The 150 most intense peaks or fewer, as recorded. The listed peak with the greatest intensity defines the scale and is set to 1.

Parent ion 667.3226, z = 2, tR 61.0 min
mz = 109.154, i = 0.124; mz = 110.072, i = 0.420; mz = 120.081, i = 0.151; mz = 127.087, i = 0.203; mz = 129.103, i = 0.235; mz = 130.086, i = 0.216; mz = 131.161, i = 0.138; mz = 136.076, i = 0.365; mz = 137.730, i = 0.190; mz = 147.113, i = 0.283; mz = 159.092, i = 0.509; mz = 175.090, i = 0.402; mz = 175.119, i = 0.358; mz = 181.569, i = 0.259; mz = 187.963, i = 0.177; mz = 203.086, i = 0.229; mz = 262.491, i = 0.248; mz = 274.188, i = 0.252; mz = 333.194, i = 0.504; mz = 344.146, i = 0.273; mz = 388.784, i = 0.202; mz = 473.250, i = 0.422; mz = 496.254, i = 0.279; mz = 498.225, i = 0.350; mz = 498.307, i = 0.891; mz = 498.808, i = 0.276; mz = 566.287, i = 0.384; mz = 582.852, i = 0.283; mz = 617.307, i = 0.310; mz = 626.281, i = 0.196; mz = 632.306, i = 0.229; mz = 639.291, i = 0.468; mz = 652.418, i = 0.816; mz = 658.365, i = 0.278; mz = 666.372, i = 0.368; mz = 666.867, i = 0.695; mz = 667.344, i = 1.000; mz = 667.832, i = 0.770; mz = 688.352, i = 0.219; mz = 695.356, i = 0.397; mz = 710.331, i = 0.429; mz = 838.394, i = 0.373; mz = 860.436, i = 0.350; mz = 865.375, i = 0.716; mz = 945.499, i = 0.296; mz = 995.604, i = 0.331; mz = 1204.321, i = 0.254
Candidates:
#1 AMGEHLAQYWK (99%)
Mods: none; Formula: C61H88N16O16S; Precursor mass error: +1.6 ppm; Share of listed intensity explained: 36%; Bonds covered: 7 of 10; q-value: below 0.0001; Protein: ATPase MORC2 (MORC2, Q9Y6X9); Residues: 442-452; Species: Homo sapiens
Fragment annotation: immonium H at 110.072 | y1-H2O at 129.103 | y1-NH3 at 130.086 | immonium Y at 136.076 | y1 at 147.113 | immonium W at 159.092 | a2 at 175.090 | b2 at 203.086 | y2 at 333.194 | y7²⁺ at 473.250 | y3 at 496.254 | y9²⁺ at 566.287 | b6 at 639.291 | y5 at 695.356 | b7 at 710.331 | b8 at 838.394 | y7 at 945.499

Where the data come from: Organism of origin: Homo sapiens. Conditions of this sample: strain: HCCLM3; material: cells; treatment: ionizing irradiation; extract: CRTC2 pull-down, tryptic digest. Digested with trypsin. Acquired on Orbitrap Eclipse with HCD.